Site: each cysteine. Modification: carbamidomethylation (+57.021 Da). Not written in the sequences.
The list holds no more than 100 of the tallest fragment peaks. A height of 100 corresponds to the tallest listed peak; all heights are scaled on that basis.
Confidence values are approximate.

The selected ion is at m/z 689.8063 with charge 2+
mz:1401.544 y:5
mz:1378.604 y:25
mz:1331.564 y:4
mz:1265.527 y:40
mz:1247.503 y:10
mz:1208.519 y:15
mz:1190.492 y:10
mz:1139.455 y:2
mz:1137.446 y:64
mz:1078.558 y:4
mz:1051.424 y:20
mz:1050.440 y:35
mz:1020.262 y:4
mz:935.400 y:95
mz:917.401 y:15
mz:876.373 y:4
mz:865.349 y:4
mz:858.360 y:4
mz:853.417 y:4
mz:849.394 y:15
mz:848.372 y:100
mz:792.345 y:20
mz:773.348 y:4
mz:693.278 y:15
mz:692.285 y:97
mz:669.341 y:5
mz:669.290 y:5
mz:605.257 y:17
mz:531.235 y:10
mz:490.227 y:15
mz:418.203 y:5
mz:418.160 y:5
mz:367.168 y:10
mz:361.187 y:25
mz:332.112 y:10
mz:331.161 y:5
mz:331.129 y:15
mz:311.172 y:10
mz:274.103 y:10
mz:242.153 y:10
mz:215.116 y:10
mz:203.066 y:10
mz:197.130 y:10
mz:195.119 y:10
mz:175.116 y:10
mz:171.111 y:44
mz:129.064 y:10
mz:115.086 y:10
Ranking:
  IGASDSGVSDEEGR 99%
Mods: none
Theoretical neutral mass: 1377.6008 Da
Mass error: -2.0 ppm
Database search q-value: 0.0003
From protein: BSD domain-containing protein 1-like (LOC101506403, A0A1S3E2R6)
Location: 270-283
Measured neutral mass: 1377.598 Da
Marked peaks: 175.116 = y1; 361.187 = y3; 490.227 = y4; 605.257 = y5; 692.285 = y6; 848.372 = y8; 935.400 = y9; 1050.440 = y10; 1137.446 = y11; 1208.519 = y12; 1265.527 = y13; 171.111 = b2; 242.153 = b3; 531.235 = b6; 215.116 = y2-NH3; 773.348 = y7-H2O; 917.401 = y9-H2O; 1190.492 = y12-H2O; 1247.503 = y13-H2O; 311.172 = b4-H2O; 1378.604 = p; 203.066 = internal-SD; 274.103 = internal-ASD; 331.161 = internal-SGVS

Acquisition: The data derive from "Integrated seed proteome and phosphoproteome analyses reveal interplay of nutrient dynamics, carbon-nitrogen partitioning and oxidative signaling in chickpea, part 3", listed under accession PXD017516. In terms of species, the sample is from Cicer arietinum. Digestion protease: trypsin. The mass spectrometer used for acquisition was TripleTOF 6600.